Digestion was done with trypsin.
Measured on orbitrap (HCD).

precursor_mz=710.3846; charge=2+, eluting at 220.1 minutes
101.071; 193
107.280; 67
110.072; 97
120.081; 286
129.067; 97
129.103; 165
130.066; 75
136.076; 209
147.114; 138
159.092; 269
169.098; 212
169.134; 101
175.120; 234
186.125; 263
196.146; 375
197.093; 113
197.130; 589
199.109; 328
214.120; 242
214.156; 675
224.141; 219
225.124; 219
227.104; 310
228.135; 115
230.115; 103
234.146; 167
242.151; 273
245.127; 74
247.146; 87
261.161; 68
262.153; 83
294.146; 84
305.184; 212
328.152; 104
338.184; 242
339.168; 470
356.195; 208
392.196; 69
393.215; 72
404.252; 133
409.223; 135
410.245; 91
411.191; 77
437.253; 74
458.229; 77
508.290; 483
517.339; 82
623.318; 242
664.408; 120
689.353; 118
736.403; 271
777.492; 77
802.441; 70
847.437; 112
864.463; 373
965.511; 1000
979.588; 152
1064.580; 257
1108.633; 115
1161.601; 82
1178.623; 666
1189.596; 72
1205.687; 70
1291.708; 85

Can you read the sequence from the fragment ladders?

The neutral mass of the precursor (m/z 710.3846, 2+) is 1418.755 Da.

y series, C-terminal end first, starting from the mass of water plus a proton (19.018):
y1 175.120: +156.102 = R
y2 262.153: +87.033 = S
y3 409.223: +147.070 = F
y4 508.290: +99.067 = V
y5 623.318: +115.028 = D
y6 736.403: +113.085 = L/I
y7 864.463: +128.060 = Q
y8 965.511: +101.048 = T
y9 1064.580: +99.069 = V
y10 1178.623: +114.043 = N
y11 1291.708: +113.085 = L/I
How far from the last y ion to MH+? 128.05 = Q

The b series goes from the N-terminus, and its starting value is a proton (1.007):
b2 242.151: +241.144 = possibly L/I + Q
b3 356.195: +114.044 = N

Calculated mass 1418.752 Da; matched peptide QLNVTQLDVFSR. These steps cannot tell L from I.

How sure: 99%
Marked peaks: a1 = 101.071; F immonium = 120.081; y1 = 175.120; a2 = 214.156; b2-H2O = 224.141; b2-NH3 = 225.124; internal-LN = 228.135; internal-TQ = 230.115; b2 = 242.151; y2-NH3 = 245.127; internal-VF = 247.146; y2 = 262.153; b3-H2O = 338.184; b3-NH3 = 339.168; b3 = 356.195; y3-NH3 = 392.196; y3 = 409.223; b4-H2O = 437.253; internal-TQLD = 458.229; y4 = 508.290; y5 = 623.318; y6 = 736.403; y7-NH3 = 847.437; y7 = 864.463; y8 = 965.511; y9 = 1064.580; y10-NH3 = 1161.601; y10 = 1178.623; y11 = 1291.708
Likely also present: VNPETTLFLVASK [z=2] - y1 = 147.114; b2 = 214.120; y2 = 234.146; y3 = 305.184; y4 = 404.252; y5 = 517.339; y6 = 664.408; y7 = 777.492; y9 = 979.588; y10 = 1108.633; y11 = 1205.687